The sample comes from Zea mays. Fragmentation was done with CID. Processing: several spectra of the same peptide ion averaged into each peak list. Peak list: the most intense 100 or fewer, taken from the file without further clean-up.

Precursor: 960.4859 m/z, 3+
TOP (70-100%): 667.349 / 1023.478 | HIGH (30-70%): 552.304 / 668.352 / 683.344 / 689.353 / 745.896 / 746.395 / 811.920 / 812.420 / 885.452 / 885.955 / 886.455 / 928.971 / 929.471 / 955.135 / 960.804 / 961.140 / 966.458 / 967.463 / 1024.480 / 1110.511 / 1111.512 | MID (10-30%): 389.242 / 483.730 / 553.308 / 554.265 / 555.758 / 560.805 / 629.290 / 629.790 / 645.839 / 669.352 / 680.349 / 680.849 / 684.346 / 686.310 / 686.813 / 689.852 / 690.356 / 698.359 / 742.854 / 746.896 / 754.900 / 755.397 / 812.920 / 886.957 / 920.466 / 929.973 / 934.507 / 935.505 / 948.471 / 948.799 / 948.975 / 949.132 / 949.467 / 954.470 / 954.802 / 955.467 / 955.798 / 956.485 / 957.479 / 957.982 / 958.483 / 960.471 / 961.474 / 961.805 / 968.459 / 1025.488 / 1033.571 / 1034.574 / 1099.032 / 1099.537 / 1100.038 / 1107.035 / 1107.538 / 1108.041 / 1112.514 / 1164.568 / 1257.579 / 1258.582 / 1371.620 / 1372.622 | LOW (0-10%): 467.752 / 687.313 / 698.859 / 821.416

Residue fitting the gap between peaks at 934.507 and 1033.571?
The interval measures 99.064 and matches valine (V), residue mass 99.068.

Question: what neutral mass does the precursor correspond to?
Mass (neutral) 2878.436 Da, computed as (m/z − 1.00728) × 3.

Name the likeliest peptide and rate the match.
VHSMVLPGLVSSTSINFSGPGEMYTLR (0.99)

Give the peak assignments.
y3 389.24
y4 552.30
y5 683.34
y8 966.46
y8²⁺ 483.73
y9 1023.48
y10 1110.51
y10²⁺ 555.76
y11 1257.58
y11²⁺ 629.29
y12 1371.62
y12²⁺ 686.31
y13²⁺ 742.85
y21²⁺ 1107.04
b5 554.27
b6 667.35
b8 821.42
b9 934.51
b9²⁺ 467.75
b10 1033.57
b11²⁺ 560.81
b14²⁺ 698.36
b15²⁺ 754.90
b16²⁺ 811.92
b17²⁺ 885.45
b18²⁺ 928.97
b19²⁺ 957.48
b22²⁺ 1099.03
b23²⁺ 1164.57
b13-H2O²⁺ 645.84
b14-H2O²⁺ 689.35
b15-H2O²⁺ 745.90
b18-NH3²⁺ 920.47
prec-H2O³⁺ 954.47
prec³⁺ 960.47
y4 13C 553.31
y11²⁺ 13C 629.79
b6 13C 668.35
b6 13C2 669.35
y5 13C 684.35
y12²⁺ 13C 686.81
y12²⁺ 13C2 687.31
b14-H2O²⁺ 13C 689.85
b14-H2O²⁺ 13C2 690.36
b14²⁺ 13C 698.86
b15-H2O²⁺ 13C 746.40
b15-H2O²⁺ 13C2 746.90
b15²⁺ 13C 755.40
b16²⁺ 13C 812.42
b16²⁺ 13C2 812.92
b17²⁺ 13C 885.96
b17²⁺ 13C2 886.46
b17²⁺ 13C3 886.96
b18²⁺ 13C 929.47
b18²⁺ 13C2 929.97
b9 13C 935.51
prec-H2O³⁺ 13C 954.80
prec-H2O³⁺ 13C2 955.14
prec-H2O³⁺ 13C3 955.47
b19²⁺ 13C 957.98
b19²⁺ 13C2 958.48
prec³⁺ 13C 960.80
prec³⁺ 13C2 961.14
prec³⁺ 13C3 961.47
y8 13C 967.46
y8 13C2 968.46
y9 13C 1024.48
y9 13C2 1025.49
b10 13C 1034.57
b22²⁺ 13C 1099.54
b22²⁺ 13C2 1100.04
y21²⁺ 13C 1107.54
y21²⁺ 13C2 1108.04
y10 13C 1111.51
y10 13C2 1112.51
y11 13C 1258.58
y12 13C 1372.62